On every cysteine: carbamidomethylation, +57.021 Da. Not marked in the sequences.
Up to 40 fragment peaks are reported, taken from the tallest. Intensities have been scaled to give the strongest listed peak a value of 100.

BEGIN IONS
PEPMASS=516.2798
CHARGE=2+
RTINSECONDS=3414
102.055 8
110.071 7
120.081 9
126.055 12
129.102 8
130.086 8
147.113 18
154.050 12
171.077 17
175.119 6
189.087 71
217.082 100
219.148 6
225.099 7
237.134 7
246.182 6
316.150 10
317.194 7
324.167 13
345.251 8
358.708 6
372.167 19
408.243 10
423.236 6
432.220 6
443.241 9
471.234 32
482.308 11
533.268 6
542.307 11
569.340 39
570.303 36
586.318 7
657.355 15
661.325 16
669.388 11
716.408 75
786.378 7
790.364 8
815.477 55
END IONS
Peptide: SEVFSHVVK
Confidence in the match: 99%
Could also be: none
Monoisotopic mass: 1030.5447 Da
Precursor mass error: +0.3 ppm
Protein: Alcohol dehydrogenase 3, mitochondrial (ADH3, P07246)
Position in protein: 306-314
Organism: Saccharomyces cerevisiae
Matched peaks: 102.06 E immonium | 110.07 H immonium | 120.08 F immonium | 129.10 y1-H2O | 130.09 y1-NH3 | 147.11 y1 | 189.09 a2 | 217.08 b2 | 225.10 internal SH | 237.13 internal HV | 246.18 y2 | 316.15 b3 | 324.17 internal SHV | 345.25 y3 | 358.71 y6²⁺ | 372.17 internal FSH | 408.24 y7²⁺ | 423.24 internal SHVV | 471.23 internal VFSH | 482.31 y4 | 569.34 y5 | 716.41 y6 | 786.38 b7 | 815.48 y7

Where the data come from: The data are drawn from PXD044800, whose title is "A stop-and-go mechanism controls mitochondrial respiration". Species sampled: Saccharomyces cerevisiae. The sample: material: mitochondria. The sample was digested using trypsin. Instrument | Orbitrap Exploris 480.